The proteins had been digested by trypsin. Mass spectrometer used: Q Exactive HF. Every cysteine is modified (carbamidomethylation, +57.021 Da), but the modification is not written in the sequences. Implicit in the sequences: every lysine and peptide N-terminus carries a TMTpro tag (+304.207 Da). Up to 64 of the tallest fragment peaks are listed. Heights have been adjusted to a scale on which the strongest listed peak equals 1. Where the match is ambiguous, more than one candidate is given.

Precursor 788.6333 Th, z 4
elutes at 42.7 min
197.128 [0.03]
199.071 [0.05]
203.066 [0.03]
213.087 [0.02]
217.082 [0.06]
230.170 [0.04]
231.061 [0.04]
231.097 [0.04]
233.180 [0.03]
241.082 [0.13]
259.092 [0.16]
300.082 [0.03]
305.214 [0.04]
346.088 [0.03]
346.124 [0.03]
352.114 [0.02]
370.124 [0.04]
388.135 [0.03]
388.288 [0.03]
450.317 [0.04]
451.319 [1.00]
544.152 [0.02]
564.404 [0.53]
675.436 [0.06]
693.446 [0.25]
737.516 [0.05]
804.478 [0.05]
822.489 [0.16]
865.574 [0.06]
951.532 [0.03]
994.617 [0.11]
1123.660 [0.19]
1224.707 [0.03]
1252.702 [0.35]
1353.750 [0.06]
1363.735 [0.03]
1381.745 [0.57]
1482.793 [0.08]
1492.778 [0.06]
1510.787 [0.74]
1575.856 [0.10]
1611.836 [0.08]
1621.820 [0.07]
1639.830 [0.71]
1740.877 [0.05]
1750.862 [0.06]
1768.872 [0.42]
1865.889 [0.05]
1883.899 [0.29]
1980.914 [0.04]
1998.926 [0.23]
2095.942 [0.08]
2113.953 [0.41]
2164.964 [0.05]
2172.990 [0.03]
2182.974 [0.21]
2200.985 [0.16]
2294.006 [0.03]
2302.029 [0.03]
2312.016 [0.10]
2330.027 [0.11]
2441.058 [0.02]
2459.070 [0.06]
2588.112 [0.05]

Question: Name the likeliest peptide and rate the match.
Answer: KGAEEEEEEEDDDSEEEIK
Conf.: 0.99

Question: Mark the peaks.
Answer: 451.319 y1+; 1510.787 b8+; 1639.830 b9+; 1381.745 b7+; 564.404 y2+; 1768.872 b10+; 2113.953 b13+; 1252.702 b6+; 1883.899 b11+; 693.446 y3+; 1998.926 b12+; 2182.974 b14-H2O+; 1123.660 b5+; 259.092 internal-EE; 822.489 y4+; 2200.985 b14+; 241.082 internal-EE-H2O; 994.617 b4+; 2330.027 b15+; 2312.016 b15-H2O+; 2095.942 b13-H2O+; 1611.836 a9+; 1482.793 a8+; 1621.820 b9-H2O+; 217.082 internal-SE; 1492.778 b8-H2O+; 2459.070 b16+; 1353.750 a7+; 1750.862 b10-H2O+; 865.574 b3+; 675.436 y3-H2O+; 737.516 b1+; 1740.877 a10+; 804.478 y4-H2O+; 199.071 internal-SE-H2O; 1865.889 b11-H2O+; 2588.112 b17+; 231.061 internal-DD; 1980.914 b12-H2O+; 370.124 internal-EEE-H2O; 305.214 intact tag; 231.097 internal-EE-CO; 1363.735 b7-H2O+; 1224.707 a6+; 951.532 y5+; 203.066 internal-DS; 2302.029 a15+; 2172.990 a14+; 346.088 internal-DDD; 388.135 internal-EEE; 346.124 internal-SEE; 2441.058 b16-H2O+

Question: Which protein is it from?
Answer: Dematin actin binding protein (Dmtn, A0A8I6AT61), residues 213 to 231 (other genes whose proteins hold it: 1).

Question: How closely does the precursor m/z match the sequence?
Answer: The computed m/z is 788.6331; the error is therefore +0.2 ppm.